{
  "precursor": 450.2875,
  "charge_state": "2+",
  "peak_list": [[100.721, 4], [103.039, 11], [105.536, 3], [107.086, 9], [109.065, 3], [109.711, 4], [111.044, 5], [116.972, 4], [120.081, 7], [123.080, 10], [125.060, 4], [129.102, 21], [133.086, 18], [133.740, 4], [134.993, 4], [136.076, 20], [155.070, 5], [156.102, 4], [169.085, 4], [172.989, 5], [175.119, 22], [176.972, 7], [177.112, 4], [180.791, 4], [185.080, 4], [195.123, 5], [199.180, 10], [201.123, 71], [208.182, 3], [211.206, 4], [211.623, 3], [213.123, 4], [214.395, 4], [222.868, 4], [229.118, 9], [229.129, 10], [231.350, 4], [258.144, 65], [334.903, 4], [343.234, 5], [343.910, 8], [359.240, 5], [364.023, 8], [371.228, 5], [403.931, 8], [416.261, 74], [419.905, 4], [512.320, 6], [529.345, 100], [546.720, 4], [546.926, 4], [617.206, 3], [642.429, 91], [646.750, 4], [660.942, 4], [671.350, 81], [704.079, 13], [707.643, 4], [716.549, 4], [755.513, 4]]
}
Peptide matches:
* SGIILGLAR, probability 99%
Mods: none
Molecular formula: C40H74N12O11
Calculated monoisotopic mass: 898.5600 Da
Precursor error: +0.5 ppm
Matched intensity: 47%
Cleavages seen: 6 of 8
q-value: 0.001
Peak identities:
y5: 529.345
y6: 642.429
y4: 416.261
b3: 258.144
y1: 175.119
y2-17: 229.129
y5-17: 512.320
b4: 371.228
a4: 343.234
y3: 359.240
y7: 755.513

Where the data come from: Taxon: Synechocystis sp. PCC 6803. Cleaved with trypsin. Data were collected on Q Exactive HF. Peaks come from MaxQuant's processed lists, in which most multiply charged fragments are given as 1+.